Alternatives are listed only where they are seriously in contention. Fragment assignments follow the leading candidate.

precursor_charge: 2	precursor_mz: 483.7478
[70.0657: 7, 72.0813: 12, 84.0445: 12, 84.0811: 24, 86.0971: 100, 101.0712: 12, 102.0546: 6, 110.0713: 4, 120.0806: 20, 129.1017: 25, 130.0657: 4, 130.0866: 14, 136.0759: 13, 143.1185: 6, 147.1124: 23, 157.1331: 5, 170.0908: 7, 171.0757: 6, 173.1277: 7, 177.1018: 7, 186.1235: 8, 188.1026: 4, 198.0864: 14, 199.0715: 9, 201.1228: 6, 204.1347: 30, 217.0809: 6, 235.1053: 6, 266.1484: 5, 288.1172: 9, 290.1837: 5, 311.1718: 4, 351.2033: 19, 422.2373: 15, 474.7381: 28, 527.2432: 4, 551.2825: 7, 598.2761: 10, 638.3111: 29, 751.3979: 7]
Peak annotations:
m/z 147.1124: y(1) +K
m/z 204.1347: y(2) +G
m/z 351.2033: y(3) +F
m/z 422.2373: y(4) +A
m/z 551.2825: y(5) +E
m/z 638.3111: y(6) +S
m/z 751.3979: y(7) +I
m/z 129.1017: y(1)-H2O
m/z 130.0866: y(1)-NH3
m/z 186.1235: y(2)-H2O
m/z 198.0864: b(2)-H2O
m/z 199.0715: b(2)-NH3
m/z 311.1718: b(3)-H2O
m/z 527.2432: b(5)-H2O
m/z 598.2761: b(6)-H2O
m/z 101.0712: a(1)
m/z 188.1026: a(2)
m/z 474.7381: p-H2O++
m/z 173.1277: int(SI-CO)
m/z 201.1228: int(SI)
m/z 217.0809: int(SE)
m/z 288.1172: int(SEA)
m/z 84.0445: Imm-E-H2O
m/z 84.0811: Imm-K-NH3
m/z 86.0971: Imm-L/I
m/z 102.0546: Imm-E
m/z 120.0806: Imm-F
Candidate: QSISEAFGK
Reliability: 90%
Other contenders: none found
Molecular formula: C42H67N11O15
Calculated mass: 965.4818 Da
Matched intensity: 84%
Bond coverage: 7 of 8
Observed mass: 965.481 Da

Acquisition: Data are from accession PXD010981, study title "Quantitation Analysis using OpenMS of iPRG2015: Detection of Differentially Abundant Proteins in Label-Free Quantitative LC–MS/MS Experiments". Sampled organism(s): Saccharomyces cerevisiae. enzyme=trypsin. Mass spectrometer Q Exactive, fragmentation HCD.